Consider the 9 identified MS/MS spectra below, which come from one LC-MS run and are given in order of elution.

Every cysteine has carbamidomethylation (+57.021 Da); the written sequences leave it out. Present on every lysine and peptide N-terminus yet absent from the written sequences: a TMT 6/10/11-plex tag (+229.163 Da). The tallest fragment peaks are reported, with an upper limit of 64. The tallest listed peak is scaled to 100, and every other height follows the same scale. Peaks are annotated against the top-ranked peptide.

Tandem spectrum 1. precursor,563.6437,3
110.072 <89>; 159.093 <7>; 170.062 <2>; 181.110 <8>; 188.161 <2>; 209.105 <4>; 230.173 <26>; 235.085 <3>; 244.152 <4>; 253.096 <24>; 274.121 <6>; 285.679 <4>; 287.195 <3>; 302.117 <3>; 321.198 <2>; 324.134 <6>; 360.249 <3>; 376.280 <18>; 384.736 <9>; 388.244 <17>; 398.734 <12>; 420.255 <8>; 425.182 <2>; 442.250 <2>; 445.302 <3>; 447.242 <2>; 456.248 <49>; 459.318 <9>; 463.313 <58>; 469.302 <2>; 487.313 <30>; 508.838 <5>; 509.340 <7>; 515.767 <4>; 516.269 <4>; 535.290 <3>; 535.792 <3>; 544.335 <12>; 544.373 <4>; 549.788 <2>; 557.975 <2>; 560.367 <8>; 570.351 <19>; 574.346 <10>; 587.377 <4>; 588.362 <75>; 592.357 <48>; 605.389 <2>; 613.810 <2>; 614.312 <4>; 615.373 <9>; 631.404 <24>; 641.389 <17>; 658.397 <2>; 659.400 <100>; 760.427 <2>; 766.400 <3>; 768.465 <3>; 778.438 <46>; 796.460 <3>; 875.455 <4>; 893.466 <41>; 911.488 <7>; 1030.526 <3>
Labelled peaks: 376.280 = y(1) +K; 463.313 = y(2) +S; 592.357 = y(3) +E; 778.438 = y(4) +W; 893.466 = y(5) +D; 1030.526 = y(6) +H; 515.767 = y(6)^2+; 287.195 = b(1) +G; 388.244 = b(2) +T; 487.313 = b(3) +V; 588.362 = b(4) +T; 659.400 = b(5) +A; 796.460 = b(6) +H; 398.734 = b(6)^2+; 911.488 = b(7) +D; 456.248 = b(7)^2+; 613.810 = b(9)^2+ +WE; 445.302 = y(2)-H2O; 574.346 = y(3)-H2O; 760.427 = y(4)-H2O; 875.455 = y(5)-H2O; 469.302 = b(3)-H2O; 570.351 = b(4)-H2O; 641.389 = b(5)-H2O; 447.242 = b(7)-H2O^2+; 360.249 = a(2); 459.318 = a(3); 560.367 = a(4); 631.404 = a(5); 768.465 = a(6); 181.110 = AH-CO internal; 209.105 = AH internal; 253.096 = HD internal; 274.121 = DW-CO internal; 302.117 = DW internal; 324.134 = AHD internal; 425.182 = TAHD internal; 110.072 = imm. H; 159.093 = imm. W; 230.173 = whole tag; 516.269 = y(6)^2+ 13C
Top candidate: GTVTAHDWESK 0.99
Modified residues: only the fixed ones
Error: +9.3 ppm
Source protein: DUF917 domain-containing protein (Dhaf_2201, B8FSM4)

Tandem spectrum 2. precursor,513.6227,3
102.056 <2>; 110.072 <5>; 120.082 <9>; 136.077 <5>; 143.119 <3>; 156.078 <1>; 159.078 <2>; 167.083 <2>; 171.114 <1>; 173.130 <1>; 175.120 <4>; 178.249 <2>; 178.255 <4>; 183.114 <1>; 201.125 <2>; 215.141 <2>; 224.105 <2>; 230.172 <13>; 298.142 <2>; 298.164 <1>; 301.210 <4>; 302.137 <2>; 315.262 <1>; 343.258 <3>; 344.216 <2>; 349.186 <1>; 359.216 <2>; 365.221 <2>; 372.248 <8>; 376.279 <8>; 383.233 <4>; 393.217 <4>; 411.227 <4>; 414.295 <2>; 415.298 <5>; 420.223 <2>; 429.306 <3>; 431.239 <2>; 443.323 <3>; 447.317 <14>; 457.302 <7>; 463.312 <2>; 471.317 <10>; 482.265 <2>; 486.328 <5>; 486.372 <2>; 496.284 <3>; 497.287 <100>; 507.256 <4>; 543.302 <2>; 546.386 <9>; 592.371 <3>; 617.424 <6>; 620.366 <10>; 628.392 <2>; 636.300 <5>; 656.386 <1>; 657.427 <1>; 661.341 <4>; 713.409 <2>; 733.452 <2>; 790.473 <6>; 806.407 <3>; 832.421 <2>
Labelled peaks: 175.120 = y(1) +R; 349.186 = y(3) +SS; 420.223 = y(4) +A; 507.256 = y(5) +S; 636.300 = y(6) +E; 806.407 = y(8) +GL; 344.216 = b(2) +GG; 457.302 = b(3) +L; 620.366 = b(4) +Y; 733.452 = b(5) +L; 790.473 = b(6) +G; 429.306 = a(3); 592.371 = a(4); 102.056 = imm. E; 136.077 = imm. Y; 230.172 = whole tag
Top candidate: GGLYLGLESASSR 0.99
Modified residues: only the fixed ones
Error: +10.4 ppm
Source protein: Peptidase M16 domain protein (Dhaf_3667, B8FQZ7)

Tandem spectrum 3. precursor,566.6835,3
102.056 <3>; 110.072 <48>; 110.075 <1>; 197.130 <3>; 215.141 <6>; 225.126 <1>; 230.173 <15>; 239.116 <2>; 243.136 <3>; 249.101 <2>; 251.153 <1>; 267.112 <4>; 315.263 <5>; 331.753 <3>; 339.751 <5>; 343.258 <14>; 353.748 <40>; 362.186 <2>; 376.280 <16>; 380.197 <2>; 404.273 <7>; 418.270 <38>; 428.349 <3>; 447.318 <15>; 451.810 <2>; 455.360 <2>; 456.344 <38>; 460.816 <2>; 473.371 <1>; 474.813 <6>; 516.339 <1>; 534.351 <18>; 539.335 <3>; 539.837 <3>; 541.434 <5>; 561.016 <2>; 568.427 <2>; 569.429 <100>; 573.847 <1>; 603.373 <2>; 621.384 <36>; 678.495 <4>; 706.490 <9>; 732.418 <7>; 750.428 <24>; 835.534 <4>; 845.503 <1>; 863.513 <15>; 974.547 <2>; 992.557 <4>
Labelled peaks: 376.280 = y(1) +K; 447.318 = y(2) +A; 534.351 = y(3) +S; 621.384 = y(4) +S; 750.428 = y(5) +E; 863.513 = y(6) +L; 992.557 = y(7) +E; 343.258 = b(1) +I; 456.344 = b(2) +I; 569.429 = b(3) +L; 706.490 = b(4) +H; 353.748 = b(4)^2+; 835.534 = b(5) +E; 418.270 = b(5)^2+; 474.813 = b(6)^2+ +L; 539.335 = b(7)^2+ +E; 516.339 = y(3)-H2O; 603.373 = y(4)-H2O; 732.418 = y(5)-H2O; 845.503 = y(6)-H2O; 974.547 = y(7)-H2O; 573.847 = b(8)-H2O^2+; 315.263 = a(1); 428.349 = a(2); 541.434 = a(3); 678.495 = a(4); 215.141 = EL-CO internal; 225.126 = EL-H2O internal; 239.116 = HE-CO internal; 243.136 = EL internal; 249.101 = HE-H2O internal; 251.153 = LH internal; 267.112 = HE internal; 362.186 = LHE-H2O internal; 380.197 = LHE internal; 102.056 = imm. E; 110.072 = imm. H; 230.173 = whole tag; 539.837 = b(7)^2+ 13C
Top candidate: IILHELESSAK 0.99
Modified residues: only the fixed ones
Error: +9.3 ppm
Source protein: DNA mismatch repair protein MutS (mutS, Q24X61)

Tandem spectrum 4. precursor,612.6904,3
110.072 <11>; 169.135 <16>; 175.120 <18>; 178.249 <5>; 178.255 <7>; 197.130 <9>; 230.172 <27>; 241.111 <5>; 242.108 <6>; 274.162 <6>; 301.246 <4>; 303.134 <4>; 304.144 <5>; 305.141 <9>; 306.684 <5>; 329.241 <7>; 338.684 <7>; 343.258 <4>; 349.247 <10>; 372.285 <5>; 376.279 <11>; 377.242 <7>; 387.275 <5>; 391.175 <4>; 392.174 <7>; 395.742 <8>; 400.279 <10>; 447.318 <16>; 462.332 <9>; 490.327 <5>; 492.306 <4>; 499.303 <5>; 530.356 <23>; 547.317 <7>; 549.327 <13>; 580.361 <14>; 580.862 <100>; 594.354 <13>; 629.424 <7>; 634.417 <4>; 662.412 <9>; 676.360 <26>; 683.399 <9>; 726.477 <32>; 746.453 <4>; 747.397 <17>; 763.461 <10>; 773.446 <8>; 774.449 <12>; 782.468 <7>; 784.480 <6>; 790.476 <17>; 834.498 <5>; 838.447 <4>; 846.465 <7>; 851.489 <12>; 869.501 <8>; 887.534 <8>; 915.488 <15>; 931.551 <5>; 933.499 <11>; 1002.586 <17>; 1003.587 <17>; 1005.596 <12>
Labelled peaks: 376.279 = y(1) +K; 447.318 = y(2) +A; 594.354 = y(3) +M(+15.99); 790.476 = y(5) +PV; 395.742 = y(5)^2+; 400.279 = b(2) +GI; 547.317 = b(3) +M(+15.99); 676.360 = b(4) +E; 747.397 = b(5) +A; 846.465 = b(6) +V; 933.499 = b(7) +S; 530.356 = y(3)-CH4SO; 629.424 = y(4)-CH4SO; 726.477 = y(5)-CH4SO; 773.446 = y(5)-NH3; 683.399 = b(5)-CH4SO; 782.468 = b(6)-CH4SO; 869.501 = b(7)-CH4SO; 915.488 = b(7)-H2O; 372.285 = a(2); 230.172 = whole tag
Top candidate: GIM(+15.99)EAVSIPVM(+15.99)AK 0.99
Modified residues: oxidation on M3 and oxidation on M11
Error: +10.4 ppm
Source protein: Pyridoxal 5'-phosphate synthase subunit PdxS (pdxS, B8FZR3)

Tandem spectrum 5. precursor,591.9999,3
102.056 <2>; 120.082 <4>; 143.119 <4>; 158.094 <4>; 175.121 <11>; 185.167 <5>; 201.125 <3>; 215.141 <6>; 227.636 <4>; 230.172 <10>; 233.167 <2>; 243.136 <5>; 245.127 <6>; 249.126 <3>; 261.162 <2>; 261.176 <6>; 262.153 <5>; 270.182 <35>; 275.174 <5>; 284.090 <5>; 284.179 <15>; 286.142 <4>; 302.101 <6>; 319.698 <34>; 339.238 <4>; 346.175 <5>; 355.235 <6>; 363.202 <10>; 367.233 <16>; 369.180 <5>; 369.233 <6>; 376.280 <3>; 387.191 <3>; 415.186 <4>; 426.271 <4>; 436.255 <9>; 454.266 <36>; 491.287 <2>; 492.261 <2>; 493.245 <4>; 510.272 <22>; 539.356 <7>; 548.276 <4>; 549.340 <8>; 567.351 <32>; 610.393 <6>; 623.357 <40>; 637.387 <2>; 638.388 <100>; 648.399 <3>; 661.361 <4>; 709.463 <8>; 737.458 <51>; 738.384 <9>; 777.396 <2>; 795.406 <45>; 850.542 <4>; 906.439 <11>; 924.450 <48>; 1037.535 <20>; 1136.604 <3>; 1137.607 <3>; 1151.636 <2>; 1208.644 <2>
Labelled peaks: 175.121 = y(1) +R; 262.153 = y(2) +S; 363.202 = y(3) +T; 510.272 = y(4) +F; 623.357 = y(5) +I; 738.384 = y(6) +D; 795.406 = y(7) +G; 924.450 = y(8) +E; 1037.535 = y(9) +I; 1136.604 = y(10) +V; 367.233 = b(1) +H; 454.266 = b(2) +S; 227.636 = b(2)^2+; 567.351 = b(3) +I; 284.179 = b(3)^2+; 638.388 = b(4) +A; 319.698 = b(4)^2+; 737.458 = b(5) +V; 369.233 = b(5)^2+; 850.542 = b(6) +I; 1151.636 = b(9) +EGD; 158.094 = y(1)-NH3; 245.127 = y(2)-NH3; 346.175 = y(3)-NH3; 492.261 = y(4)-H2O; 493.245 = y(4)-NH3; 777.396 = y(7)-H2O; 906.439 = y(8)-H2O; 436.255 = b(2)-H2O; 549.340 = b(3)-H2O; 275.174 = b(3)-H2O^2+; 339.238 = a(1); 426.271 = a(2); 539.356 = a(3); 610.393 = a(4); 709.463 = a(5); 201.125 = SI internal; 215.141 = IE-CO internal; 233.167 = IF-CO internal; 243.136 = IE internal; 249.126 = FT internal; 261.162 = IF internal; 284.090 = EGD-H2O internal; 286.142 = GDI internal; 302.101 = EGD internal; 415.186 = IEGD internal; 102.056 = imm. E; 120.082 = imm. F; 230.172 = whole tag; 1137.607 = y(10) 13C
Top candidate: HSIAVIEGDIFTSR 0.99
Modified residues: only the fixed ones
Error: +8.7 ppm
Source protein: Hydrogenase accessory protein HypB (Dhaf_4943, B8G0K0)

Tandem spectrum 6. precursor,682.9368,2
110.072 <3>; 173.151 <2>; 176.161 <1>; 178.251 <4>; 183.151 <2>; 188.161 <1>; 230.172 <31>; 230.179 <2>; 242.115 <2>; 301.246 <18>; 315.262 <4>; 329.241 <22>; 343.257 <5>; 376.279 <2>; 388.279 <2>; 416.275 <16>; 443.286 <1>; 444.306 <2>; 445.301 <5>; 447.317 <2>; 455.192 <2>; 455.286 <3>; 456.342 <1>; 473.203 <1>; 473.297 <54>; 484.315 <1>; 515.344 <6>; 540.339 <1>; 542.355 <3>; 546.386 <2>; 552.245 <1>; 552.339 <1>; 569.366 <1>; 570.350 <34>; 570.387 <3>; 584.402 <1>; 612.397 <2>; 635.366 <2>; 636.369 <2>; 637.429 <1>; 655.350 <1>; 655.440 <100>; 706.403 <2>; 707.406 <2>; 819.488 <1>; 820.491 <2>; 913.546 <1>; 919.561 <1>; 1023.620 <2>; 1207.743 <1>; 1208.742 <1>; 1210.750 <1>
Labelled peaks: 376.279 = y(1) +K; 447.317 = y(2) +A; 546.386 = y(3) +V; 343.257 = b(1) +I; 635.366 = b(3) +YE; 706.403 = b(4) +A; 819.488 = b(5) +I; 315.262 = a(1); 230.172 = whole tag
Top candidate: IYEAIVAK 0.90
Modified residues: only the fixed ones
Error: +8.0 ppm
Source protein: GntR domain protein (Dhaf_3404, B8FPJ0)

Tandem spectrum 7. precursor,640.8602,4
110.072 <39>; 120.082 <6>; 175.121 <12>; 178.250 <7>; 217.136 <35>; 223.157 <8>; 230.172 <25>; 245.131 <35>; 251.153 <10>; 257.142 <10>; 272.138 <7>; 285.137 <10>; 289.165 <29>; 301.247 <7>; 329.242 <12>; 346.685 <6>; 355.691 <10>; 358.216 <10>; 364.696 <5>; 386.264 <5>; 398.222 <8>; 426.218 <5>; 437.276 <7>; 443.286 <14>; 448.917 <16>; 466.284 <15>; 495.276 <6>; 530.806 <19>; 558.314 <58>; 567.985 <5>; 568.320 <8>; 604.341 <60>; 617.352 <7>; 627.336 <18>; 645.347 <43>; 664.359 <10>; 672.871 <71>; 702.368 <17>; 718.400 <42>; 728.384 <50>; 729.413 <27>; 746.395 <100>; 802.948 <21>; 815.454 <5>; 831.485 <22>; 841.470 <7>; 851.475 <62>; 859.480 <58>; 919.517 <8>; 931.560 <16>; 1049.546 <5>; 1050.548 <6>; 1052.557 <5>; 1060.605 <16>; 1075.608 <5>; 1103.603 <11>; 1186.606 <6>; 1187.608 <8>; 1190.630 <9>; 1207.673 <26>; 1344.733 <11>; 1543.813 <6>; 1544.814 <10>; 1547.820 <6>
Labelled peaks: 175.121 = y(1) +R; 289.165 = y(2) +N; 931.560 = y(6); 466.284 = y(6)^2+; 1060.605 = y(7) +E; 530.806 = y(7)^2+; 1207.673 = y(8) +F; 604.341 = y(8)^2+; 1344.733 = y(9) +H; 672.871 = y(9)^2+; 448.917 = y(9)^3+; 729.413 = y(10)^2+ +L; 802.948 = y(11)^2+ +F; 851.475 = y(12)^2+ +P; 567.985 = y(12)^3+; 329.242 = b(1) +V; 386.264 = b(2) +G; 443.286 = b(3) +G; 558.314 = b(4) +D; 645.347 = b(5) +S; 746.395 = b(6) +T; 859.480 = b(7) +L; 1103.603 = b(9) +PF; 272.138 = y(2)-NH3; 664.359 = y(9)-NH3^2+; 627.336 = b(5)-H2O; 728.384 = b(6)-H2O; 841.470 = b(7)-H2O; 301.247 = a(1); 617.352 = a(5); 718.400 = a(6); 831.485 = a(7); 1075.608 = a(9); 217.136 = PF-CO internal; 223.157 = LH-CO internal; 245.131 = PF internal; 251.153 = LH internal; 257.142 = HF-CO internal; 285.137 = HF internal; 358.216 = LPF internal; 398.222 = FLH internal; 495.276 = PFLH internal; 110.072 = imm. H; 120.082 = imm. F; 230.172 = whole tag; 568.320 = y(12)^3+ 13C
Top candidate: VGGDSTLPFLHFEGKVENR 0.99
Modified residues: only the fixed ones
Error: +10.4 ppm
Source protein: CO dehydrogenase/acetyl-CoA synthase delta subunit, TIM barrel (Dhaf_2793, B8FX98)

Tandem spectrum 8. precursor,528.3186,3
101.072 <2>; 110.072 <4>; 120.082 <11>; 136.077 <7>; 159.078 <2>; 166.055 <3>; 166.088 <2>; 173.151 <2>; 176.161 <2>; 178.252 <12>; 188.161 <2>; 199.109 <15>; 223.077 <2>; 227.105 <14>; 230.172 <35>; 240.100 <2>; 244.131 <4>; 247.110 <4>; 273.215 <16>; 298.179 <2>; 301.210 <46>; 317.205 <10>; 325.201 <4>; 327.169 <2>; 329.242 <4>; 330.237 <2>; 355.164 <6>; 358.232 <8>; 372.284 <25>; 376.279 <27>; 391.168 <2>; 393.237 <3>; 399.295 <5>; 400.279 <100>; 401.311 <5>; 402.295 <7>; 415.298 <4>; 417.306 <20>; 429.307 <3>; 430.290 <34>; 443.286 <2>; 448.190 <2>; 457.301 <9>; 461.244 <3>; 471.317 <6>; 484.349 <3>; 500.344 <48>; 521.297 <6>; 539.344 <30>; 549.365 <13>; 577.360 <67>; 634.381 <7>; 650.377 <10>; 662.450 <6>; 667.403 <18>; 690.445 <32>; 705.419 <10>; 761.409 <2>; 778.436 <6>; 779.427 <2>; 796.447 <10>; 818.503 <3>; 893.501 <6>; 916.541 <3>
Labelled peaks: 376.279 = y(1) +K; 539.344 = y(2) +Y; 667.403 = y(3) +Q; 796.447 = y(4) +E; 893.501 = y(5) +P; 317.205 = b(1) +S; 430.290 = b(2) +L; 577.360 = b(3) +F; 690.445 = b(4) +L; 916.541 = b(6) +PE; 650.377 = y(3)-NH3; 778.436 = y(4)-H2O; 779.427 = y(4)-NH3; 402.295 = a(2); 549.365 = a(3); 662.450 = a(4); 355.164 = PEQ internal; 101.072 = imm. Q; 120.082 = imm. F; 136.077 = imm. Y; 230.172 = whole tag
Top candidate: SLFLPEQYK 0.99
Modified residues: only the fixed ones
Error: +10.6 ppm
Source protein: O-antigen polymerase (Dhaf_4478, B8FWI1)

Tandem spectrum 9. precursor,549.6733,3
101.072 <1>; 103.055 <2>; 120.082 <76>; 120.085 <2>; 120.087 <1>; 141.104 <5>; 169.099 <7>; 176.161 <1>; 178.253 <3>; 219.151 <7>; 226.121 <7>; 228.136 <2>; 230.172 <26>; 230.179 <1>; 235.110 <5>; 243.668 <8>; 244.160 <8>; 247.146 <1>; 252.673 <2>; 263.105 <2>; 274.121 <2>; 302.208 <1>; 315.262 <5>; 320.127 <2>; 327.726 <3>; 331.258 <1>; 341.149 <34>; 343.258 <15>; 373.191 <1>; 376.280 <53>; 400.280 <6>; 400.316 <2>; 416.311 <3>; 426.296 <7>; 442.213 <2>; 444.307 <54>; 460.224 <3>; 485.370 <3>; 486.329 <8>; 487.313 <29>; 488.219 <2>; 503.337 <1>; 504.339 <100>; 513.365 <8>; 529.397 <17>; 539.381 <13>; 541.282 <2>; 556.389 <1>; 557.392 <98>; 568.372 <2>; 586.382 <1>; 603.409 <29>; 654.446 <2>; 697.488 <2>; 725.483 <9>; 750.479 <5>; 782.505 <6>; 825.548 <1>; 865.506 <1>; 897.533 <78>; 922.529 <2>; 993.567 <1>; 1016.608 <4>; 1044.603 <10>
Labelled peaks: 376.280 = y(1) +K; 504.339 = y(2) +Q; 252.673 = y(2)^2+; 603.409 = y(3) +V; 302.208 = y(3)^2+; 750.479 = y(4) +F; 865.506 = y(5) +D; 922.529 = y(6) +G; 993.567 = y(7) +A; 343.258 = b(1) +L; 444.307 = b(2) +T; 557.392 = b(3) +I; 654.446 = b(4) +P; 725.483 = b(5) +A; 782.505 = b(6) +G; 897.533 = b(7) +D; 1044.603 = b(8) +F; 486.329 = y(2)-H2O; 487.313 = y(2)-NH3; 244.160 = y(2)-NH3^2+; 586.382 = y(3)-NH3; 426.296 = b(2)-H2O; 539.381 = b(3)-H2O; 315.262 = a(1); 416.311 = a(2); 529.397 = a(3); 697.488 = a(5); 1016.608 = a(8); 141.104 = PA-CO internal; 169.099 = PA internal; 219.151 = FV-CO internal; 226.121 = PAG internal; 228.136 = VQ internal; 235.110 = DF-CO internal; 247.146 = FV internal; 263.105 = DF internal; 320.127 = GDF internal; 341.149 = PAGD internal; 488.219 = PAGDF internal; 101.072 = imm. Q; 120.082 = imm. F; 230.172 = whole tag
Top candidate: LTIPAGDFVQK 0.99
Modified residues: only the fixed ones
Error: +10.4 ppm
Source protein: Flagellar hook protein FlgE (Dhaf_4124, B8FTP1)

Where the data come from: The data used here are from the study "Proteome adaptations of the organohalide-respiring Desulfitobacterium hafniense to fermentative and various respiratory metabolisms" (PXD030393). The origin of the sample is Desulfitobacterium hafniense DCB-2. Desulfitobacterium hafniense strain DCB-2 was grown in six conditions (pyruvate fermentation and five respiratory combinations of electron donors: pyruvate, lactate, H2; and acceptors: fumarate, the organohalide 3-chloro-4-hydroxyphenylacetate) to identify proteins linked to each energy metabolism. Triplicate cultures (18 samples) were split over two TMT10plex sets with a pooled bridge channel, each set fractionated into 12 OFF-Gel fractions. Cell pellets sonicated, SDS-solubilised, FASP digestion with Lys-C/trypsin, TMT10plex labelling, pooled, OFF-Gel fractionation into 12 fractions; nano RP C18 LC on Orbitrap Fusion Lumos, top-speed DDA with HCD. Enzyme: trypsin. Measured on Orbitrap Fusion Lumos (HCD).